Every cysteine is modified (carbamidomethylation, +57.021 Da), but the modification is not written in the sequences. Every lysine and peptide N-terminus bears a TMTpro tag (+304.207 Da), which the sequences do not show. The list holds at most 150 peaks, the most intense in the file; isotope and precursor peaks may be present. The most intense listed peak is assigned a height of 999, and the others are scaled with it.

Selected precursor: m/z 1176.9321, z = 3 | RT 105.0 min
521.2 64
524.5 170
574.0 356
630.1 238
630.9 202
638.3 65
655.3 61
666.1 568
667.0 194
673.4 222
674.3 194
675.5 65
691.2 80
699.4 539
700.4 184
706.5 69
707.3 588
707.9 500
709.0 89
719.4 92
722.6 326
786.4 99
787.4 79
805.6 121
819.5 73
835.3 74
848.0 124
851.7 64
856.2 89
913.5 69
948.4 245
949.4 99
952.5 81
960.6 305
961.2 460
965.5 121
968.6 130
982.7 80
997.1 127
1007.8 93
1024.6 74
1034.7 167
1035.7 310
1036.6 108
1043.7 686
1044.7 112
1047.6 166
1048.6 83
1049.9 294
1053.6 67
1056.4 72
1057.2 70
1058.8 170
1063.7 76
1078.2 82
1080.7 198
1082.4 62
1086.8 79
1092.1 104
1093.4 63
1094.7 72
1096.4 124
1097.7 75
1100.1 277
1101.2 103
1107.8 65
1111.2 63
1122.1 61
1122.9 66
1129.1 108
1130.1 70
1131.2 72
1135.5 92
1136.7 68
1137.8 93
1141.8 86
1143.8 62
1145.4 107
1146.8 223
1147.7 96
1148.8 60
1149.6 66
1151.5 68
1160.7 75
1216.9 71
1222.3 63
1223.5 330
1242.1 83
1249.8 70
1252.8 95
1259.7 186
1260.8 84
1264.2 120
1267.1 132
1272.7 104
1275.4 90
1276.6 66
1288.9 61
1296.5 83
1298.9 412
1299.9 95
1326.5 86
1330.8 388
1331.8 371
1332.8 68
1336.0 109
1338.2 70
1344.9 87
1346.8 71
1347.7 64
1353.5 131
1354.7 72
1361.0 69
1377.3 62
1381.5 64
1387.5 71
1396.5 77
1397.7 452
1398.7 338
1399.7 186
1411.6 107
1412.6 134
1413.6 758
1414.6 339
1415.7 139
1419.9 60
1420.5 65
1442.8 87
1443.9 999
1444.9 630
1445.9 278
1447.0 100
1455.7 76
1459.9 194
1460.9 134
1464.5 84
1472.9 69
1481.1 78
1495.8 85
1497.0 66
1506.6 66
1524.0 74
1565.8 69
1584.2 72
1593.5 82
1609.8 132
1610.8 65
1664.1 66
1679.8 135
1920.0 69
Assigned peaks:
y4 521.2
y7 +NTV 835.3
y9 +M(+15.99)N 1096.4
y12 +PGY 1413.6
y12(2+) 707.3
y14 +PV 1609.8
y14(2+) 805.6
y15(2+) +T 856.2
y16(2+) +D 913.5
y18(2+) +PY 1043.7
y19(2+) +L 1100.1
y22(2+) +VLA 1242.1
b3 +WID 719.4
b5 +TQ 948.4
b6 +V 1047.6
b7 +V 1146.8
b7(2+) 574.0
b9 +LA 1330.8
b9(2+) 666.1
b10 +L 1443.9
b10(2+) 722.6
b14 1920.0
b14(2+) 960.6
b16(2+) +PV 1058.8
y20(2+) or b18(2+) 1135.5
b8 or y10 1259.7
b24-18(2+) or y13-17 1495.8
b6 13C 1048.6
b7 13C 1147.7
b9 13C 1331.8
y12 13C 1414.6
b10 13C 1444.9
y14 13C 1610.8
Best match: WIDTQVVLALPYDTPVPGYM(+15.99)NNTVNTMR (leaning, 75%); alternatively WIDTQVVLALPYDTPVPGYMNNTVNTM(+15.99)R (doubtful, 20%)

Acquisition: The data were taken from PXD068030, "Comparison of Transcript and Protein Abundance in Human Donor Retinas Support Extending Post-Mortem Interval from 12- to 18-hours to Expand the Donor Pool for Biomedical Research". Organism of origin: Homo sapiens. The sample: material: retina (macular punch inferior to fovea); mixed in multiplex: post-mortem interval 12 h and 18 h, 7 donors; fraction: high pH fraction 32% acetonitrile. Protein digestion was performed with trypsin. Fragmentation was carried out by CID, with Orbitrap Eclipse as the instrument. Fragment masses are of low resolution, good to about 0.5 m/z.